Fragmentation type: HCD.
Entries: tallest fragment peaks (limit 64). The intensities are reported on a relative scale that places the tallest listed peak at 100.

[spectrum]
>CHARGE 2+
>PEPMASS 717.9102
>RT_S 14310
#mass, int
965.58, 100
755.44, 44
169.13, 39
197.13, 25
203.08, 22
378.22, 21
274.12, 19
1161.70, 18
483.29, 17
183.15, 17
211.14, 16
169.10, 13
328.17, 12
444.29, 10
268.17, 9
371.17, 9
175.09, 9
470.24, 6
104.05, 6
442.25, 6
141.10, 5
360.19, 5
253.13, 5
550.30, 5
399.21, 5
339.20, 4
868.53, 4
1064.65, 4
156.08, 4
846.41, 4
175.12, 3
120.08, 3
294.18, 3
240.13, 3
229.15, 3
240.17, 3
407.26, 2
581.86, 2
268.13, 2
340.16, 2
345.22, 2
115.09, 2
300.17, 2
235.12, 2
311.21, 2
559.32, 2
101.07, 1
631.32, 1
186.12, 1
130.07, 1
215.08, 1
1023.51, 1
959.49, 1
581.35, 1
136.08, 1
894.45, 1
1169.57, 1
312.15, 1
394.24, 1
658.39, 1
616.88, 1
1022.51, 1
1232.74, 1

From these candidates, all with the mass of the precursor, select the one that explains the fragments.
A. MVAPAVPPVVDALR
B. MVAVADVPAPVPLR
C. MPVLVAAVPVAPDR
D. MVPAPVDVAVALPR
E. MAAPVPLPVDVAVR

(E)
Series b and y, matched ions: 5 for A, 1 for B, 2 for C, 3 for D and 19 for E.

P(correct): 0.99
Assignments:
* 175.12 = y1 +R
* 345.22 = y3 +AV
* 444.29 = y4 +V
* 559.32 = y5 +D
* 658.39 = y6 +V
* 755.44 = y7 +P
* 378.22 = y7^2
* 868.53 = y8 +L
* 965.58 = y9 +P
* 483.29 = y9^2
* 1064.65 = y10 +V
* 1161.70 = y11 +P
* 581.35 = y11^2
* 1232.74 = y12 +A
* 616.88 = y12^2
* 203.08 = b2 +MA
* 274.12 = b3 +A
* 371.17 = b4 +P
* 470.24 = b5 +V
* 175.09 = a2
* 442.25 = a5
* 141.10 = int. AP-28
* 169.10 = int. AP
* 169.13 = int. PV-28
* 183.15 = int. PL-28
* 197.13 = int. PV
* 211.14 = int. PL
* 240.13 = int. AAP
* 268.17 = int. APV
* 294.18 = int. PVP
* 312.15 = int. PVD
* 407.26 = int. PVPL
* 104.05 = imm M